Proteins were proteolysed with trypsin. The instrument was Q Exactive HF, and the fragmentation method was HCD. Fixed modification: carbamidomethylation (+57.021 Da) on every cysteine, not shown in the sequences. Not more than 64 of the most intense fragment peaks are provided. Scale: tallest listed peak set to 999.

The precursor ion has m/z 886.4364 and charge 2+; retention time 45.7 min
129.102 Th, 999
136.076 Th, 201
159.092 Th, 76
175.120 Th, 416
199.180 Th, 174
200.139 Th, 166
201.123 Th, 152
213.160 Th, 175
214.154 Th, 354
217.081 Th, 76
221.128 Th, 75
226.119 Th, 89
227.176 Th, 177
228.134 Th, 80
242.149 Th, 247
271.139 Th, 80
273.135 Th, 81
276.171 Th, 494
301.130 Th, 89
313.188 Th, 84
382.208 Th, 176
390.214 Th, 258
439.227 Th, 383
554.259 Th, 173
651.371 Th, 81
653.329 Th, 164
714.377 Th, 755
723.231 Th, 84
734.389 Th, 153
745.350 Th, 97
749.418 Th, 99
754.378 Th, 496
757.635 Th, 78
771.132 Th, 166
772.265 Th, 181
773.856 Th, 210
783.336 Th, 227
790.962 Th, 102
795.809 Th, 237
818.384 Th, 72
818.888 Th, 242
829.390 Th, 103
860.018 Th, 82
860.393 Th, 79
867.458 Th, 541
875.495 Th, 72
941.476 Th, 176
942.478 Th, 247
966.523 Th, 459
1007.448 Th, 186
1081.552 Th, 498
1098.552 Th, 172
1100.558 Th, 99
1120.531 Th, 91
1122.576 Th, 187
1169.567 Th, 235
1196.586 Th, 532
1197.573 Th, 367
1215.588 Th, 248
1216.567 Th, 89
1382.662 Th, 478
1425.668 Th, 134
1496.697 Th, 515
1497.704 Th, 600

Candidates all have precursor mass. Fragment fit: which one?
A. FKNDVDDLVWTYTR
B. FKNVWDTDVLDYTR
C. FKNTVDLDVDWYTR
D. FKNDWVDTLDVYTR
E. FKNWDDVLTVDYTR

Pick E, FKNWDDVLTVDYTR. b and y ions matched in the spectrum: 6 for A, 7 for B, 6 for C, 9 for D and 13 for E.

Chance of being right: 0.98
Peak identities:
- imm Y, 136.076
- imm W, 159.092
- y1, 175.120
- b2, 276.171
- b3, 390.214
- y3, 439.227
- y4, 554.259
- y5, 653.329
- y6, 754.378
- y7, 867.458
- y8, 966.523
- y9, 1081.552
- y10, 1196.586
- y11, 1382.662
- b12, 1496.697
- b12 isotope, 1497.704